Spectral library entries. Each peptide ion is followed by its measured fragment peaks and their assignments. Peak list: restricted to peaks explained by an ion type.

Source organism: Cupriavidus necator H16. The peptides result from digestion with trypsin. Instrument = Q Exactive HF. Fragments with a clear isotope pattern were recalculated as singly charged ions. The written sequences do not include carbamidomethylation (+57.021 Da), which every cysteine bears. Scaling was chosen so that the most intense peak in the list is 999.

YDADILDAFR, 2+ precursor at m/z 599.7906
120.081 58 imm F
136.076 999 imm Y
175.119 136 y1
251.103 137 a2
279.097 274 b2
393.224 146 y3
508.250 114 y4
621.334 196 y5
734.418 78 y6
849.451 65 y7
920.478 118 y8
1035.499 118 y9
Estimated confidence: very high